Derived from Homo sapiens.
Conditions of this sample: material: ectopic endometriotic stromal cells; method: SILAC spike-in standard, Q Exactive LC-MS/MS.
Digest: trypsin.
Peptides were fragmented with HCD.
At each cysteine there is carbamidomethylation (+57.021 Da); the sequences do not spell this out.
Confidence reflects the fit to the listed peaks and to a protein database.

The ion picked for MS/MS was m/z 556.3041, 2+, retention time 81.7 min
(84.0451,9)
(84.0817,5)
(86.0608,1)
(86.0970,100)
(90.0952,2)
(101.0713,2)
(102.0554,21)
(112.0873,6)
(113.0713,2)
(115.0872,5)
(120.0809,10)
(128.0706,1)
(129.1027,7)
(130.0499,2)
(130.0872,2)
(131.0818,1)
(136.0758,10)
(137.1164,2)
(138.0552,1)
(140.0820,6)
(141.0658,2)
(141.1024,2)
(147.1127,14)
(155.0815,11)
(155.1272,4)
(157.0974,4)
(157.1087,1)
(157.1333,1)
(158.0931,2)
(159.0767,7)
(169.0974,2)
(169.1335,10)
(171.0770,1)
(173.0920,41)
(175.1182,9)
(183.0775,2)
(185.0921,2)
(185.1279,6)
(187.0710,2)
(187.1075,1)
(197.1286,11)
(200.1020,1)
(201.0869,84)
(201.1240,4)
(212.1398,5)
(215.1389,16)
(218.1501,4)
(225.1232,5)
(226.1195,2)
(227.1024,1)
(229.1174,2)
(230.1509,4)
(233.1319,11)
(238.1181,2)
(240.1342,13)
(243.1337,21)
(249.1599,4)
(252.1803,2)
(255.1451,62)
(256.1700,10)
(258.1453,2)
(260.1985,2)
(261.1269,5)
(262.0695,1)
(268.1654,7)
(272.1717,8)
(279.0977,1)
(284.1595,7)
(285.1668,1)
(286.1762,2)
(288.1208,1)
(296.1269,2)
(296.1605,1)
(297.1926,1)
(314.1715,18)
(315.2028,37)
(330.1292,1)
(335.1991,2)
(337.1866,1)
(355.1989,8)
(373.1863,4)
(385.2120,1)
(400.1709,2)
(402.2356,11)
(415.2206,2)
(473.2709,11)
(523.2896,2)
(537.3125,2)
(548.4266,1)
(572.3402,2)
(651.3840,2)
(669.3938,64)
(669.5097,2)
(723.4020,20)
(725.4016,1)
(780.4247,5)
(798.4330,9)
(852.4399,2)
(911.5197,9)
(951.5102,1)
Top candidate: AQ(+0.98)LEPVASPAK
ID confidence: 0.99
Calculated mass: 1110.5921 Da | Bond coverage: 9 of 10 | Observed mass: 1110.594 Da
Ions assigned: 84.05 (imm(E-H2O)) | 84.08 (imm(K-NH3)) | 86.10 (imm(L/I)) | 102.06 (imm(E)) | 129.10 (y1-H2O) | 130.09 (y1-NH3) | 131.08 (int. AS-CO) | 141.07 (int. AS-H2O) | 141.10 (int. PA-CO) | 147.11 (y1) | 157.10 (int. SP-CO) | 159.08 (int. AS) | 169.10 (int. PA) | 169.13 (int. PV-CO) | 173.09 (a2) | 183.08 (b2-H2O) | 185.09 (int. SP) | 197.13 (int. PV) | 201.09 (b2) | 201.12 (y2-NH3) | 215.14 (int. Q(+0.98)L-CO) | 218.15 (y2) | 227.10 (int. EP) | 240.13 (int. VAS-H2O) | 243.13 (int. Q(+0.98)L) | 258.15 (int. VAS) | 268.17 (int. PVA) | 286.18 (a3) | 296.16 (b3-H2O) | 297.19 (y3-H2O) | 314.17 (b3) | 315.20 (y3) | 335.20 (y7²⁺) | 355.20 (int. PVAS) | 385.21 (y4-NH3) | 402.24 (y4) | 473.27 (y5) | 523.29 (int. PVASPA) | 572.34 (y6) | 651.38 (y7-H2O) | 669.39 (y7) | 780.42 (y8-H2O) | 798.43 (y8) | 911.52 (y9)